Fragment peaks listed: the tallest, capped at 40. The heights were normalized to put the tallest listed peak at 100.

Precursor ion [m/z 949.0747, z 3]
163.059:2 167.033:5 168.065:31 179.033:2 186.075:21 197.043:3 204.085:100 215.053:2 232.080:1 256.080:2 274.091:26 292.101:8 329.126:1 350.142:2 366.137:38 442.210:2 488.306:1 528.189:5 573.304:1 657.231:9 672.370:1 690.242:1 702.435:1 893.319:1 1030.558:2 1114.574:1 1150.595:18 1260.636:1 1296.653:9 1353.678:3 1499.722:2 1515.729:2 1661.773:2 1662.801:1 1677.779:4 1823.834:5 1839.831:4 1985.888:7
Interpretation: N(+1897.68)MTLLVEK
Estimated probability: 0.90
PTMs: an N-glycan of composition HexNAc4Hex4Fuc1NeuAc1 on N1
Calculated monoisotopic mass: 2844.1979 Da
Error: +1.5 ppm
Bond coverage: 4 of 7
Stretches of unproven order: N1-M2, T3-L4, E7-K8
Assigned peaks: [(168.065, "ox HexNAc-2H2O"), (186.075, "ox HexNAc-H2O"), (204.085, "ox HexNAc"), (274.091, "ox NeuAc-H2O"), (292.101, "ox NeuAc"), (329.126, "b3-H2O"), (366.137, "ox HexHexNAc"), (442.210, "b4-H2O"), (488.306, "y4"), (528.189, "ox Hex2HexNAc"), (573.304, "b5"), (657.231, "ox HexHexNAcNeuAc"), (672.370, "b6"), (702.435, "y6"), (1150.595, "Y1"), (1296.653, "Y1+Fuc"), (1353.678, "Y2"), (1499.722, "Y2+Fuc"), (1515.729, "Y3"), (1677.779, "Y4"), (1839.831, "Y5")]

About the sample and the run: Digest: trypsin. The peptide ions were fragmented by HCD.